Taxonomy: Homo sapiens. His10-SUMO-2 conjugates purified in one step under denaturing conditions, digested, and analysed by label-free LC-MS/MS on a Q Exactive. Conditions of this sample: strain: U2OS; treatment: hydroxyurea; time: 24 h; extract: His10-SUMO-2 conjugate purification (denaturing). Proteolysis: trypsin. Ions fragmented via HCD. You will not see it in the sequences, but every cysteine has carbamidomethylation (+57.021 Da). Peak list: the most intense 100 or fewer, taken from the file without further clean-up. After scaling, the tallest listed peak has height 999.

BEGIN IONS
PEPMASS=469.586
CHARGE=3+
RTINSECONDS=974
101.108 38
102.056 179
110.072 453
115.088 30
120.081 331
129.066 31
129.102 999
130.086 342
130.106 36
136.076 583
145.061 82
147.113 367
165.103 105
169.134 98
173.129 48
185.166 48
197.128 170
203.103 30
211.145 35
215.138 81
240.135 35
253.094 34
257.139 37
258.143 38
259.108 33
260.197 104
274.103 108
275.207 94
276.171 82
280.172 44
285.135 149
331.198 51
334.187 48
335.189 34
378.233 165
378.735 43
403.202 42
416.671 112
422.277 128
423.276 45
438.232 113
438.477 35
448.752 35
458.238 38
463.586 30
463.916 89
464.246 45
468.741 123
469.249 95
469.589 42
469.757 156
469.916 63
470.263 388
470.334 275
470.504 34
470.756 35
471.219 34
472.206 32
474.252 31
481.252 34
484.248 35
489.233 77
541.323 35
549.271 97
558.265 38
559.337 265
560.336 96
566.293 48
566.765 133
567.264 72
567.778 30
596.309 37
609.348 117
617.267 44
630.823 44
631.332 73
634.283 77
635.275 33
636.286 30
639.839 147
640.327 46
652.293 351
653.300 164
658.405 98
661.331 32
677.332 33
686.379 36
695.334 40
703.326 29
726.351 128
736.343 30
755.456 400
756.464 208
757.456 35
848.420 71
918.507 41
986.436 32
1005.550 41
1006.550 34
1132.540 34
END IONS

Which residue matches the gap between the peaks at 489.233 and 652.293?
It works out to 163.060, which fits tyrosine (Y) (residue mass 163.063).

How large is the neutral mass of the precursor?
Applying (m/z − 1.00728) × 3 yields 1405.736 Da.

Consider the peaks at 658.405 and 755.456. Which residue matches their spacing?
For a gap of 97.051, the match is proline (P), with residue mass 97.053.

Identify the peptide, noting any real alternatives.
KSGESYPVHFKK
Assignment confidence: confident

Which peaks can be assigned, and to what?
101.108	a1
102.056	imm E
110.072	imm H
120.081	imm F
129.102	y1-H2O
130.086	y1-NH3
130.106	y1-H2O 13C
136.076	imm Y
145.061	internal SG
147.113	y1
169.134	internal PV-CO
197.128	internal PV
257.139	internal HF-CO
274.103	internal SGE
275.207	y2
276.171	internal FK
280.172	y4 2+
285.135	internal HF
334.187	internal PVH
378.233	y6 2+
378.735	y6 2+ 13C
422.277	y3
423.276	y3 13C
463.586	prec-H2O 3+
463.916	prec-NH3 3+
464.246	prec-NH3 3+ 13C
469.589	prec 3+
471.219	b5-H2O
472.206	b5-NH3
481.252	internal PVHF
489.233	b5
541.323	y4-H2O
558.265	b10-NH3 2+
559.337	y4
560.336	y4 13C
596.309	y10 2+
609.348	internal PVHFK
630.823	b11 2+
634.283	b6-H2O
635.275	b6-NH3
652.293	b6
653.300	b6 13C
658.405	y5
755.456	y6
756.464	y6 13C
848.420	b8
918.507	y7
1005.550	y8
1006.550	y8 13C
1132.540	b10

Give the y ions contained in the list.
y1, y2, y3, y4, y5, y6, y7, y8 and y10.

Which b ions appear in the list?
b5, b6, b8, b10 and b11.

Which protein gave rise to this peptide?
Zinc finger protein 644 (ZNF644, Q9H582), residues 752 to 763.

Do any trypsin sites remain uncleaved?
2, after K1 and K11.